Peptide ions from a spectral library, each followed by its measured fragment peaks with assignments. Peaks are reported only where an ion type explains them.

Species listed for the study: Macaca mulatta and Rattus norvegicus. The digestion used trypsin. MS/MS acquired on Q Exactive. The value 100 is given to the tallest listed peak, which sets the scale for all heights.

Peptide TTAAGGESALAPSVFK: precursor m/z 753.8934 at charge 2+
* [129.102,5] (y1-H2O)
* [130.086,14] (y1-NH3)
* [143.081,5] (internal-AA)
* [147.112,6] (y1)
* [173.091,5] (internal-TA)
* [175.107,17] (a2)
* [185.091,48] (b2-H2O)
* [187.071,4] (internal-GE)
* [203.102,16] (b2)
* [244.092,5] (internal-GGE)
* [256.128,57] (b3-H2O)
* [266.150,5] (internal-PSV-H2O)
* [274.138,25] (b3)
* [284.161,7] (internal-PSV)
* [294.180,15] (y2)
* [315.128,5] (internal-AGGE)
* [327.165,5] (b4-H2O)
* [343.196,4] (internal-SALA)
* [345.174,6] (b4)
* [384.186,4] (b5-H2O)
* [393.249,5] (y3)
* [431.226,6] (internal-PSVF)
* [559.323,5] (y5-H2O)
* [577.332,100] (y5)
* [648.368,39] (y6)
* [761.453,24] (y7)
* [832.491,17] (y8)
* [919.522,33] (y9)
* [1048.564,10] (y10)
* [1105.585,15] (y11)
* [1162.606,43] (y12)
* [1233.642,20] (y13)
* [1304.676,10] (y14)
How sure: 0.99

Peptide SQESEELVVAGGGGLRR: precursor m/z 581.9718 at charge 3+
* [175.119,41] (y1)
* [199.071,17] (b2-NH3)
* [216.098,52] (b2)
* [421.753,16] (y9^2)
* [527.829,20] (y11^2)
* [592.348,30] (y12^2)
* [656.868,20] (y13^2)
* [700.386,79] (y14^2)
* [726.401,14] (y8-NH3)
* [755.903,27] (y15-H2O^2)
* [764.908,100] (y15^2)
* [820.425,18] (y16-NH3^2)
* [825.476,12] (y9-NH3)
How sure: 0.99

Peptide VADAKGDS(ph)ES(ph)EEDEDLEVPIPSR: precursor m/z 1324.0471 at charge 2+
* [286.138,13] (b3)
* [357.175,11] (b4)
* [359.203,53] (y3)
* [485.270,5] (b5)
* [542.290,7] (b6)
* [569.338,100] (y5)
* [657.315,11] (b7)
* [668.406,34] (y6)
* [797.445,13] (y7)
* [855.382,6] (b9-H3PO4)
* [910.536,20] (y8)
* [1025.552,7] (y9)
* [1132.480,7] (y20-H3PO4^2)
* [1154.597,12] (y10)
* [1269.631,9] (y11)
* [1275.049,15] (precursor-H3PO4^2)
* [1398.679,8] (y12)
* [1596.738,10] (y14-H3PO4)
* [1892.779,5] (y16-H3PO4)
* [1893.781,7] (y16-H3PO4+i)
* [1980.739,7] (b18-H3PO4)
* [2064.822,8] (y18-H3PO4)
How sure: 0.90

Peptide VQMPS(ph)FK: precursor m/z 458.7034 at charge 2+
* [70.065,27] (immonium P)
* [72.081,100] (immonium V)
* [84.045,11] (immonium Q-NH3)
* [84.081,34] (immonium K-NH3)
* [101.071,3] (immonium Q)
* [120.081,4] (immonium F)
* [129.102,46] (y1-H2O)
* [130.086,7] (y1-NH3)
* [147.112,13] (y1)
* [211.107,9] (b2-NH3)
* [228.134,28] (b2)
* [294.181,15] (y2)
* [363.200,12] (y3-H3PO4)
* [591.291,25] (y5-H3PO4)
* [689.268,5] (y5)
How sure: 0.99

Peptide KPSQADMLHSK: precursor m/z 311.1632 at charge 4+
* [86.097,100] (immonium L/I)
* [88.040,18] (immonium D)
* [101.071,10] (immonium Q)
* [104.053,28] (immonium M)
* [110.071,62] (immonium H)
* [129.102,92] (y1-H2O)
* [130.086,29] (y1-NH3)
* [147.113,54] (y1)
* [177.102,95] (y3-H2O^2)
* [209.128,52] (b2-NH3)
* [225.098,18] (internal-HS)
* [226.154,67] (b2)
* [234.144,26] (y2)
* [251.150,22] (internal-LH)
* [353.191,10] (y3-H2O)
* [371.203,31] (y3)
* [484.287,33] (y4)
* [615.327,14] (y5)
* [730.355,11] (y6)
How sure: 0.99